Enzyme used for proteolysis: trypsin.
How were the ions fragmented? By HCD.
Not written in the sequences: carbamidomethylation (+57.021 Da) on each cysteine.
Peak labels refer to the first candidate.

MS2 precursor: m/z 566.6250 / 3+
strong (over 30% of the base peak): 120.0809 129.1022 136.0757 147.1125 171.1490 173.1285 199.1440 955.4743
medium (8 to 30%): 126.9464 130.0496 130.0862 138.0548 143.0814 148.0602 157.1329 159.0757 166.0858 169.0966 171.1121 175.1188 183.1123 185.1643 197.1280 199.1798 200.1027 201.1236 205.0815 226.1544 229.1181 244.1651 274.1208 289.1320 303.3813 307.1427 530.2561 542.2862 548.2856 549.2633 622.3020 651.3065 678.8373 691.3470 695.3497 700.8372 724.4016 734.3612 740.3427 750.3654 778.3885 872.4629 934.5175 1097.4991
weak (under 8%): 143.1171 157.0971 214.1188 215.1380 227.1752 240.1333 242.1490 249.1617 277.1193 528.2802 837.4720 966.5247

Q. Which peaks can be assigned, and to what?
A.
mz,ion
147.11,y1 +K
307.14,y2 +C
548.29,y4 +LQ
695.35,y5 +F
955.47,y7 +PY
542.29,y8^2 +K
622.30,y9^2 +C
678.84,y10^2 +I
778.39,y12^2 +AQ
143.08,b2 +AA
214.12,b3 +A
129.10,y1-18
130.09,y1-17
289.13,y2-18
734.36,y11-17^2
120.08,Imm-F
136.08,Imm-Y

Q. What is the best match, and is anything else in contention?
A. AAAQICKPYFLQCK
Certainty: highly likely

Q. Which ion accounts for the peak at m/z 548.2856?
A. m/z 548.2856 represents y4, namely the last 4 residues (LQCK), charge 1+.

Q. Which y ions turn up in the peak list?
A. y1, y2, y4, y5, y7, y8, y9, y10 and y12.

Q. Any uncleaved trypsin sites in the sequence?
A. None were missed.